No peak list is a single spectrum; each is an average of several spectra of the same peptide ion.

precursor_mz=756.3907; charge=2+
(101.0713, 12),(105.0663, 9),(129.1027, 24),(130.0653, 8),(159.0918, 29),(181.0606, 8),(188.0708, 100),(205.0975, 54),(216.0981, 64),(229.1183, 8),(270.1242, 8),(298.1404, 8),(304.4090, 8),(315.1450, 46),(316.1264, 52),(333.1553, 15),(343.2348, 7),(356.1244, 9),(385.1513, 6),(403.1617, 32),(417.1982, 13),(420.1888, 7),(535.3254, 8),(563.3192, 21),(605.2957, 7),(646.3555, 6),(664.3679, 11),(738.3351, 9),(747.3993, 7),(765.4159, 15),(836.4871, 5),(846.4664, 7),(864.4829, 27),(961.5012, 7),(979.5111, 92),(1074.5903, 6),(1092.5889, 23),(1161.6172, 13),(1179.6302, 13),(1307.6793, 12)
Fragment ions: 101.0713 imm Q; 159.0918 imm W; 205.0975 y1; 216.0981 internal-SQ; 229.1183 internal-DI; 315.1450 y2-H2O; 316.1264 y2-NH3; 333.1553 y2; 343.2348 b3; 403.1617 y3-NH3; 417.1982 internal-TTVD; 420.1888 y3; 535.3254 a5; 563.3192 b5; 646.3555 b6-H2O; 664.3679 b6; 765.4159 b7; 836.4871 a8; 846.4664 b8-H2O; 864.4829 b8; 961.5012 b9-H2O; 979.5111 b9; 1074.5903 b10-H2O; 1092.5889 b10; 1161.6172 b11-H2O; 1179.6302 b11; 1307.6793 b12
Match: KITGYTTVDISQW [almost certain, 99%]
Modified residues: none | Calculated mass: 1510.7668 Da | Cleavages seen: 9 of 12

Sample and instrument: The sample is from Escherichia coli. MS2 fragmentation method: HCD.